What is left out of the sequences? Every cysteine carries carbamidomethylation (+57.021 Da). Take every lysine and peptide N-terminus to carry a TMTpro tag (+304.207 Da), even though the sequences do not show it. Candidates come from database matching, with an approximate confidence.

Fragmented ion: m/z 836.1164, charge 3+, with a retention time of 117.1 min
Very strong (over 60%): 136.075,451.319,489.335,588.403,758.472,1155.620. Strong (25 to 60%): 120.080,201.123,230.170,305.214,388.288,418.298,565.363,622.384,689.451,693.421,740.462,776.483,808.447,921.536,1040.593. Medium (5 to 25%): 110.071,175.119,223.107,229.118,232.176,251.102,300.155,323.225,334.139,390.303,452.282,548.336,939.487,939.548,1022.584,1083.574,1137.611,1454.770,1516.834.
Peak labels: y1 +K = 451.319, y2 +N = 565.363, y3 +G = 622.384, y4 +A = 693.421, y5 +D = 808.447, y6 +M = 939.487, b1 +L = 418.298, b2 +A = 489.335, b3 +V = 588.403, b4 +T = 689.451, b5 +S = 776.483, b6 +Y = 939.548, b7 +T = 1040.593, b8 +D = 1155.620, b11 +IAD = 1454.770, y2-NH3 = 548.336, b5-H2O = 758.472, b6-H2O = 921.536, b7-H2O = 1022.584, b8-H2O = 1137.611, a1 = 390.303, int VT = 201.123, int SY-CO = 223.107, int DI = 229.118, int SY = 251.102, int DIA = 300.155, imm. Y = 136.075, intact tag = 305.214
Putative peptide: LAVTSYTDIADLMDAGNK
Probability: 0.99
Modified residues: only the fixed ones | Formula: C97[13C]14H182N22[15N]4O36S | Precursor error: -0.3 ppm | Intensity explained: 81% | Cleavages seen: 15 of 17 | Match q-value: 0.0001 | Protein: Kinesin-like protein KIF1B (Kif1b, Q60575) | Neutral mass: 2505.327 Da | Order not shown by the fragments: I9-D11

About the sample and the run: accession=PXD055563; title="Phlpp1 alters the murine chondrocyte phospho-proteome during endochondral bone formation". The sample was taken from Mus musculus. Experimental condition: material: chondrocytes; extract: total protein (unenriched); fraction: 08. Proteolytic enzyme: trypsin. Spectra were acquired on Orbitrap Fusion Lumos.